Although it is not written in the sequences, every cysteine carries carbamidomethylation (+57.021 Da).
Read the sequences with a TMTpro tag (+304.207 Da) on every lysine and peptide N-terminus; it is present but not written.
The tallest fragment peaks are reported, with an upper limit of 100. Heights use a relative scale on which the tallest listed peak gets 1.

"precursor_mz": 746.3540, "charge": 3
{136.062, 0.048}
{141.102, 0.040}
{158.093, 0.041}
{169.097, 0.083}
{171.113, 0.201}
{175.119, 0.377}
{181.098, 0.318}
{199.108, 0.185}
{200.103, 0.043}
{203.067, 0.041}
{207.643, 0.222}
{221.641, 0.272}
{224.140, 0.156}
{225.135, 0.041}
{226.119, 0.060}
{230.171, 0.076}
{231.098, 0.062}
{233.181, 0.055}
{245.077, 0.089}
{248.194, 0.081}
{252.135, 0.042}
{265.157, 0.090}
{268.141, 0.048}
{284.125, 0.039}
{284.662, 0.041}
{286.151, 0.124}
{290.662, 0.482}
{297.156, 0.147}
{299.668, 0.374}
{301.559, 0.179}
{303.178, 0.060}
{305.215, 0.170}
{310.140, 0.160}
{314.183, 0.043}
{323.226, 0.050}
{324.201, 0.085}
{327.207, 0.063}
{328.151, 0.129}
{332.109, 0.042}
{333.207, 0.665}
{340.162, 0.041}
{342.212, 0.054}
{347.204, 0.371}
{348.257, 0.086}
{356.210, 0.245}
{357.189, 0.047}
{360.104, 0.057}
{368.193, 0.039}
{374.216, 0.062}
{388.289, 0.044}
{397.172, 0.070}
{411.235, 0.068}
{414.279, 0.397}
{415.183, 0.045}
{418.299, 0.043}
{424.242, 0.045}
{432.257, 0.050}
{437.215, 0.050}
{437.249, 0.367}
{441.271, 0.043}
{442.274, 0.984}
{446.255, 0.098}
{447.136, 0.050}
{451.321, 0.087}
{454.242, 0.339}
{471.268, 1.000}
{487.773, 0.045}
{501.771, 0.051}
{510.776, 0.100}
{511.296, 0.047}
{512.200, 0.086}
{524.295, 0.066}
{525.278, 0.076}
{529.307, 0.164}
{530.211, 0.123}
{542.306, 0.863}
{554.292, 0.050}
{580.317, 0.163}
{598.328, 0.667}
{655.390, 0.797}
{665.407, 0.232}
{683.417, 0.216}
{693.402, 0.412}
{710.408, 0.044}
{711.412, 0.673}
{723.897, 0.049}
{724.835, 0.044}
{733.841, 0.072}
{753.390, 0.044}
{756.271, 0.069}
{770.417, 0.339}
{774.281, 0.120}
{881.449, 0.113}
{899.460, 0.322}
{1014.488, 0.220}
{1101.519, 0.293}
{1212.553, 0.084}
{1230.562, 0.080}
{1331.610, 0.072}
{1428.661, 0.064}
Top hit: HSS[Phospho]LPTESDEDIAPAQR
Confidence: near certain
Modified residues: phosphorylation on S3 | Molecular formula: C84[13C]7H147N24[15N]2O37P | Mass error: +3.0 ppm | Explained intensity: 66% | Bond coverage: 15 of 16 | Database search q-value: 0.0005 | Protein: AP-3 complex subunit delta-1 (Ap3d1, O54774) | Neutral mass: 2236.040 Da | Residues the ladder does not order: S3-L4
Peak identities: 175.119 -> y1, 303.178 -> y2, 374.216 -> y3, 471.268 -> y4, 542.306 -> y5, 655.390 -> y6, 770.417 -> y7, 899.460 -> y8, 1014.488 -> y9, 1101.519 -> y10, 1230.562 -> y11, 1331.610 -> y12, 1428.661 -> y13, 442.274 -> b1, 221.641 -> b1++, 529.307 -> b2, 265.157 -> b2++, 158.093 -> y1-NH3, 286.151 -> y2-NH3, 357.189 -> y3-NH3, 454.242 -> y4-NH3, 525.278 -> y5-NH3, 753.390 -> y7-NH3, 881.449 -> y8-H2O, 1212.553 -> y11-H2O, 511.296 -> b2-H2O, 598.328 -> b3-H3PO4, 299.668 -> b3-H3PO4++, 711.412 -> b4-H3PO4, 356.210 -> b4-H3PO4++, 414.279 -> a1, 141.102 -> internal AP-CO, 169.097 -> internal AP, 171.113 -> internal PT-CO, 181.098 -> internal PT-H2O, 199.108 -> internal PT, 200.103 -> internal AQ, 203.067 -> internal SD, 231.098 -> internal TE, 245.077 -> internal DE, 297.156 -> internal PAQ, 310.140 -> internal PTE-H2O, 328.151 -> internal PTE, 332.109 -> internal ESD, 360.104 -> internal DED, 368.193 -> internal APAQ, 415.183 -> internal PTES, 447.136 -> internal SDED, 530.211 -> internal PTESD, 305.215 -> whole tag

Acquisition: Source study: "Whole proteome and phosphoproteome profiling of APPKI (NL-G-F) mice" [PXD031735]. The sample comes from Mus musculus. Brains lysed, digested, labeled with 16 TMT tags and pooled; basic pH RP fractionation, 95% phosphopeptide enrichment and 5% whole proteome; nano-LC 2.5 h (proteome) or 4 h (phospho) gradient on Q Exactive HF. Digestion enzyme: trypsin. Spectra were recorded on Q Exactive HF using HCD fragmentation.